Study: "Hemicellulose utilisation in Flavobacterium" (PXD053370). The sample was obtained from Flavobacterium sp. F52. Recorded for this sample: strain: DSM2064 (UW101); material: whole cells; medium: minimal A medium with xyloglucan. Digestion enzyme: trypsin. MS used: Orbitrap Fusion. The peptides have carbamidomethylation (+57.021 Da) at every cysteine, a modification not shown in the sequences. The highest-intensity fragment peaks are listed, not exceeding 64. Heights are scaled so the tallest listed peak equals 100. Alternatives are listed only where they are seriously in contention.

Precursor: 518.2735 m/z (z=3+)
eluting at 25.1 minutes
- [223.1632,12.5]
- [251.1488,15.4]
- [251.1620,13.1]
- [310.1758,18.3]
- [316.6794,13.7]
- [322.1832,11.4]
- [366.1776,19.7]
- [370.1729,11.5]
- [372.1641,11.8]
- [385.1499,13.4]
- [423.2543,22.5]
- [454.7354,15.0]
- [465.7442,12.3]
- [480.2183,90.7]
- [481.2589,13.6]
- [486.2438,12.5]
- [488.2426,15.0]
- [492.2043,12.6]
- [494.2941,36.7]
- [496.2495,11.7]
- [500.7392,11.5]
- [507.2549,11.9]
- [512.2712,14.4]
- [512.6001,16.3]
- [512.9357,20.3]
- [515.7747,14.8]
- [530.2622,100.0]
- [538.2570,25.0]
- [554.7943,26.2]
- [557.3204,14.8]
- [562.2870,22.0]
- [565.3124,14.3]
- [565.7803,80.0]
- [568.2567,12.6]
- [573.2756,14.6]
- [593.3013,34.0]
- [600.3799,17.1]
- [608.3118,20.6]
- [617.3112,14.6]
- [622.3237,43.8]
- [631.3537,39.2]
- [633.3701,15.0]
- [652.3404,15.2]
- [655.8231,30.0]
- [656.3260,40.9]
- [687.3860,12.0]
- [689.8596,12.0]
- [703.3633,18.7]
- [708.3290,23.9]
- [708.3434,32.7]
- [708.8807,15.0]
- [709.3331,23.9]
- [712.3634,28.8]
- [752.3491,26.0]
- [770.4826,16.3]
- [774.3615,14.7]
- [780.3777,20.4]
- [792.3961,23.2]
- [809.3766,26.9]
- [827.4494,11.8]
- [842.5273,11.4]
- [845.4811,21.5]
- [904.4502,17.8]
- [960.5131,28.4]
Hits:
1. HIDNIDTLHAIYK (99%)
Formula: C70H109N19O21 | Error: -3.8 ppm
Peaks accounted for:
* 251.1488 = b2
* 310.1758 = y2
* 322.1832 = int(LHA)
* 366.1776 = b3
* 423.2543 = y3
* 480.2183 = b4
* 494.2941 = y4
* 512.2712 = precursor-H2O+++
* 512.6001 = precursor-NH3+++
* 512.9357 = precursor-NH3+++ isotope
* 530.2622 = b9++
* 565.7803 = b10++
* 593.3013 = b5
* 622.3237 = b11++
* 631.3537 = y5
* 708.3290 = b6
* 809.3766 = b7
* 845.4811 = y7
* 904.4502 = b8-H2O
* 960.5131 = y8